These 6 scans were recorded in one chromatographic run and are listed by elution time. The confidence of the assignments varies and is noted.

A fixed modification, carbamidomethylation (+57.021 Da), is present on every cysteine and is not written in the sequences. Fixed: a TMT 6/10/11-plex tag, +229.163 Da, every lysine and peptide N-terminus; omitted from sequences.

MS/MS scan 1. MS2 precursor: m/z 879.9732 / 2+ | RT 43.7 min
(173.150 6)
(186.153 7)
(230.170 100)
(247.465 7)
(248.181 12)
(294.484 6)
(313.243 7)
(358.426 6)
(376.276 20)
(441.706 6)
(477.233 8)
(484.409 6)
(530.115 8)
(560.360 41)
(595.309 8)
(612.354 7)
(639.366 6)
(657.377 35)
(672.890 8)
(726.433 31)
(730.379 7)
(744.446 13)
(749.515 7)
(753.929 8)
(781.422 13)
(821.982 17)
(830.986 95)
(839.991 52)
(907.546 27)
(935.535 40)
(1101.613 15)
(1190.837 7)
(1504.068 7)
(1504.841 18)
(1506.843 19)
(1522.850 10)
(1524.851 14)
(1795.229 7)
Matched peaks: 230.170 = whole tag, 376.276 = y1, 477.233 = b2, 560.360 = y3, 672.890 = y8-H3PO4++, 726.433 = y5-H3PO4, 830.986 = precursor-H3PO4++, 907.546 = a4, 935.535 = b4, 1101.613 = b6-H3PO4
Candidate: SCTKPS[+79.9663]PSK
Confidence: 90%
Could also be: SCT[+79.9663]KPSPSK 10%

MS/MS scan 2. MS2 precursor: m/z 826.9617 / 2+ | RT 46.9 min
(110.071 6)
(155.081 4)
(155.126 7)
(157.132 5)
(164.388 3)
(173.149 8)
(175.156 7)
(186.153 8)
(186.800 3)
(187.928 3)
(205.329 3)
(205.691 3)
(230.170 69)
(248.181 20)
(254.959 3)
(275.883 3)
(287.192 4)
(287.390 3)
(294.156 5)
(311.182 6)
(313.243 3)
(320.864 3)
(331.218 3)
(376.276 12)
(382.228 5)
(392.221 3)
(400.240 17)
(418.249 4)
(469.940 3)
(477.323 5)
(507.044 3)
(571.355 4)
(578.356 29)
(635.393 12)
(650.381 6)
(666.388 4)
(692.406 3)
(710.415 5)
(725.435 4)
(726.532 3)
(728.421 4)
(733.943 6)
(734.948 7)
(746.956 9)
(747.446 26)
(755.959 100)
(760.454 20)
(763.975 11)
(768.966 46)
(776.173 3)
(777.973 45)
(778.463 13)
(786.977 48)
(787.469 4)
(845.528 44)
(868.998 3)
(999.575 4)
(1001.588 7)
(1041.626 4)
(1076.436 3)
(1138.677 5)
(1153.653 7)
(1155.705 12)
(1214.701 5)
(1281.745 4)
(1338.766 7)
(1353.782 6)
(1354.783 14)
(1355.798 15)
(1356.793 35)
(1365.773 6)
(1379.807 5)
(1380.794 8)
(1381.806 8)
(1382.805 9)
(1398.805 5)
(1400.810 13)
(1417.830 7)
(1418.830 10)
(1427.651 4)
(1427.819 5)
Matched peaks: 230.170 = whole tag, 311.182 = int. PGR, 331.218 = b1, 376.276 = y1, 400.240 = b2-H3PO4, 477.323 = y2, 578.356 = y9++, 635.393 = y4, 710.415 = b5-H3PO4, 777.973 = precursor-H3PO4++, 845.528 = y6, 1041.626 = y8-NH3, 1138.677 = y9-NH3, 1155.705 = y9
Candidate: TS[+79.9663]PGRPLGTTK
Confidence: 99%
Could also be: none in contention

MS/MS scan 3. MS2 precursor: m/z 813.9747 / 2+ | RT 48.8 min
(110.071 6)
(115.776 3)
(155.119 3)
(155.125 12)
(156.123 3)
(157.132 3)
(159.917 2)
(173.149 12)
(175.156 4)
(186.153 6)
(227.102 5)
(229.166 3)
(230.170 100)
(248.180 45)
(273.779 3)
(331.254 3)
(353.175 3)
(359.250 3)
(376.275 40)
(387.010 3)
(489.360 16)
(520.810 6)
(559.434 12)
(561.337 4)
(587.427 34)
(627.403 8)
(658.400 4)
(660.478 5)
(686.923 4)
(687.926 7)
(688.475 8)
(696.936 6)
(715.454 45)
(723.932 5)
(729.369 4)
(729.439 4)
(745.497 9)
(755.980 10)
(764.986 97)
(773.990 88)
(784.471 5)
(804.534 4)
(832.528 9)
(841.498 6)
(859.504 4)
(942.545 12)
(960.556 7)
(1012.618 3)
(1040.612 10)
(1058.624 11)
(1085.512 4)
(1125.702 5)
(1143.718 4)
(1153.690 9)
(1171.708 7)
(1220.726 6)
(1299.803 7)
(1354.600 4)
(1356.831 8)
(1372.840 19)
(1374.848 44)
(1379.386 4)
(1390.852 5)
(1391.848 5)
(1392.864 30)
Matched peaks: 230.170 = whole tag, 359.250 = y1-NH3, 376.275 = y1, 489.360 = y2, 520.810 = b6-H3PO4++, 559.434 = a1, 587.427 = b1, 660.478 = a2, 688.475 = b2, 715.454 = y4, 745.497 = b3, 764.986 = precursor-H3PO4++, 784.471 = y5-H3PO4, 841.498 = y6-H3PO4, 942.545 = y7-H3PO4, 1040.612 = b6-H3PO4, 1153.690 = b7-H3PO4
Candidate: KTGS[+79.9663]PEIK
Confidence: 99%
Could also be: none in contention

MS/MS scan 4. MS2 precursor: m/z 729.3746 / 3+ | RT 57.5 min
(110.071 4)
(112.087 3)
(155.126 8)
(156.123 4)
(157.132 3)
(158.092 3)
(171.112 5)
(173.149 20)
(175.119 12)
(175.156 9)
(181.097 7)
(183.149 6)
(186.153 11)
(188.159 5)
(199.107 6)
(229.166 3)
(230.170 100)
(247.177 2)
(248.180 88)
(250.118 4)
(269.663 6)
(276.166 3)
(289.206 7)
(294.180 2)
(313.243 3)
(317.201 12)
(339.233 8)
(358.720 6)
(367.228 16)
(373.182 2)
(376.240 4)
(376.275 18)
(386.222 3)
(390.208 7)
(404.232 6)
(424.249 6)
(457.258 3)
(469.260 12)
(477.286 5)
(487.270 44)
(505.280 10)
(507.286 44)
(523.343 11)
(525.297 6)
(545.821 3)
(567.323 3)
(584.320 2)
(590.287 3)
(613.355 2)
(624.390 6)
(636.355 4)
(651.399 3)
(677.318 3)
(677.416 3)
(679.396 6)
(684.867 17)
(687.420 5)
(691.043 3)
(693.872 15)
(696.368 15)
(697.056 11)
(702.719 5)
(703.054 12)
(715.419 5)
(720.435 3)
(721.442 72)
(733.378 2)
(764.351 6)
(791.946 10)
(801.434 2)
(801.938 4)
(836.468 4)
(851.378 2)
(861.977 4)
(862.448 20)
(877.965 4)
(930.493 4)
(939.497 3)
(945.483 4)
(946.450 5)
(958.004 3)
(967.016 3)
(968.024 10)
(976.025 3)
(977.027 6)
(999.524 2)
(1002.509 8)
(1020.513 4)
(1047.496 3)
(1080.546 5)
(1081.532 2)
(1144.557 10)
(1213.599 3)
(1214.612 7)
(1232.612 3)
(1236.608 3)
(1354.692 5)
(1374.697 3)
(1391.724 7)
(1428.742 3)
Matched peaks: 112.087 = imm. R-NH3, 158.092 = y1-NH3, 175.119 = y1, 230.170 = whole tag, 289.206 = a1, 317.201 = b1, 376.240 = a2, 386.222 = b2-H2O, 404.232 = b2, 477.286 = a3, 487.270 = b3-H2O, 505.280 = b3, 687.420 = a5, 715.419 = b5
Candidate: SSTIPRNSNIAQNY[+79.9663]RR
Confidence: 35%
Could also be: SST[+79.9663]IPRNSNIAQNYRR 30%; SSTIPRNS[+79.9663]NIAQNYRR 25%

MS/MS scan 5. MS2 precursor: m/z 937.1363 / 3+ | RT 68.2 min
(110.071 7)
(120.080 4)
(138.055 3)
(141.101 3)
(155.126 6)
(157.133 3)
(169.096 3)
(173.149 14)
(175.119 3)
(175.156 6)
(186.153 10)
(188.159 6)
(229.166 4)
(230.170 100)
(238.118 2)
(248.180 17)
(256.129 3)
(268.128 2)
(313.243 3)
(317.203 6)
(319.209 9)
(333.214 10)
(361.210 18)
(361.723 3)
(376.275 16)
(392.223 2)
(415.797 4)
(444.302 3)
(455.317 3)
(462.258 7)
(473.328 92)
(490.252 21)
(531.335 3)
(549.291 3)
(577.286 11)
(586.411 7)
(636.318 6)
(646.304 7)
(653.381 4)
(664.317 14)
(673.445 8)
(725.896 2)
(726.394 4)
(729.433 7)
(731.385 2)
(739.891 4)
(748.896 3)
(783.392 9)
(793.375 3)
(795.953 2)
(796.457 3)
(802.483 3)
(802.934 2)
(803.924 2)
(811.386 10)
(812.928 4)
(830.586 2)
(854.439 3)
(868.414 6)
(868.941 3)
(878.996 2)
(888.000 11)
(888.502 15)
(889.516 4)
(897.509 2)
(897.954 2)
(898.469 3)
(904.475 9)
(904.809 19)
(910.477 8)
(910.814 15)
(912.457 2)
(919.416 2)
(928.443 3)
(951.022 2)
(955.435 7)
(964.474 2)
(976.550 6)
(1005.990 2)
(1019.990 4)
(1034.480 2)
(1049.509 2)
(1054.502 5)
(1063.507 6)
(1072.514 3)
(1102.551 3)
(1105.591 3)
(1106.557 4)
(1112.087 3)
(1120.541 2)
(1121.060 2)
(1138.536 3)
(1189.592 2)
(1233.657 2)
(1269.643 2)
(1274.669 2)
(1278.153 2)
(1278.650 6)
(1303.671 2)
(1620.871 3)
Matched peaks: 120.080 = imm. F, 230.170 = whole tag, 333.214 = a1, 361.210 = b1, 376.275 = y1, 455.317 = y2-H2O, 462.258 = a2, 473.328 = y2, 490.252 = b2, 549.291 = a3, 577.286 = b3, 586.411 = y3, 636.318 = a4, 646.304 = b4-H2O, 664.317 = b4, 673.445 = y4, 739.891 = b10-H3PO4++, 783.392 = a5, 793.375 = b5-H2O, 795.953 = y10++, 796.457 = y10++ isotope, 802.483 = y5, 803.924 = b11-H3PO4++, 811.386 = b5, 868.414 = b6, 878.996 = y12-H2O++, 888.000 = y12++, 888.502 = y12++ isotope, 889.516 = y6, 904.475 = precursor-H3PO4+++, 904.809 = precursor-H3PO4+++ isotope, 951.022 = y14-H3PO4++, 976.550 = y7, 1019.990 = b15-H3PO4++, 1034.480 = b8-H3PO4, 1063.507 = b16-H3PO4++, 1105.591 = y8, 1233.657 = y9
Candidate: MESSFGS[+79.9663]PSKQESSESLPK
Confidence: 60%
Could also be: MESSFGSPS[+79.9663]KQESSESLPK 35%

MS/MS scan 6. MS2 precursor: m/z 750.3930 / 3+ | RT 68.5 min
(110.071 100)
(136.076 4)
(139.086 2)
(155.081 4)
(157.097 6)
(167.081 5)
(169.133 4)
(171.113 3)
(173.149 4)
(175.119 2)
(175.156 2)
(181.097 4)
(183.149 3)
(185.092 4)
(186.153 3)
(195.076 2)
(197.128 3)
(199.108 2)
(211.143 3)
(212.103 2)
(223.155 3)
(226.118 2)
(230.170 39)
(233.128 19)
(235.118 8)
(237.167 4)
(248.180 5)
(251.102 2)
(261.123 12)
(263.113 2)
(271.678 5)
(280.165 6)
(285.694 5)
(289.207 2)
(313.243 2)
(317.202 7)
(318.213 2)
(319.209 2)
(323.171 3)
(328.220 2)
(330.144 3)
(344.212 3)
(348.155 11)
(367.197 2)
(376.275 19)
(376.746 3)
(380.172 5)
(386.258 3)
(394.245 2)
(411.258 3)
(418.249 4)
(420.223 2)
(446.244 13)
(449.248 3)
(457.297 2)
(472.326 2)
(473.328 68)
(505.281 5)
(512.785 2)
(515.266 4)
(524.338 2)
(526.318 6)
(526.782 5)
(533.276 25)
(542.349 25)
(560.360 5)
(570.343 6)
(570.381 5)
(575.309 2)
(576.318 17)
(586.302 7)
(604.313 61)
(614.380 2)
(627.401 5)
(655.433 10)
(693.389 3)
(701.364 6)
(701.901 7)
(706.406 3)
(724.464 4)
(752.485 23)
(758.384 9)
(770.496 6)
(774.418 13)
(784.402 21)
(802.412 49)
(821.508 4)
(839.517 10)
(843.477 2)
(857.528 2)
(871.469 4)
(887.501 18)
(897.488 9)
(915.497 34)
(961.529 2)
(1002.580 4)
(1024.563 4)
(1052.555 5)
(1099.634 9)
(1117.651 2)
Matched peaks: 110.071 = imm. H, 136.076 = imm. Y, 157.097 = int. SP-CO, 167.081 = int. SP-H2O, 171.113 = int. PT-CO, 181.097 = int. PT-H2O, 183.149 = int. PL-CO, 185.092 = int. SP, 199.108 = int. PT, 211.143 = int. PL, 230.170 = whole tag, 233.128 = int. PY-CO, 235.118 = int. HP, 237.167 = y2++, 251.102 = int. YS, 261.123 = int. PY, 271.678 = y3-H3PO4++, 289.207 = a1, 317.202 = b1, 328.220 = y4-H3PO4++, 330.144 = int. PYS-H2O, 348.155 = int. PYS, 376.275 = y1, 376.746 = y5-H3PO4++, 418.249 = a2, 446.244 = b2, 449.248 = int. PTLH, 473.328 = y2, 505.281 = a3, 515.266 = b3-H2O, 526.782 = b8++, 533.276 = b3, 542.349 = y3-H3PO4, 575.309 = b9++, 576.318 = a4, 586.302 = b4-H2O, 604.313 = b4, 655.433 = y4-H3PO4, 701.364 = b5, 752.485 = y5-H3PO4, 774.418 = a6, 784.402 = b6-H2O, 802.412 = b6, 839.517 = y6-H3PO4, 887.501 = a7, 897.488 = b7-H2O, 915.497 = b7, 1002.580 = y7-H3PO4, 1024.563 = a8, 1052.555 = b8, 1099.634 = y8-H3PO4
Candidate: SESAPTLHPYSPLS[+79.9663]PK
Confidence: 95%
Could also be: none in contention

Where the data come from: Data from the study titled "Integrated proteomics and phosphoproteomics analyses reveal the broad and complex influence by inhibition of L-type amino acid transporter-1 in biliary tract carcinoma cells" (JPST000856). Sample origin: Homo sapiens. The sample: strain: HuCCT1; material: biliary tract cancer cells; extract: IMAC phosphopeptide enrichment. enzyme=trypsin. Spectra were acquired on Q Exactive.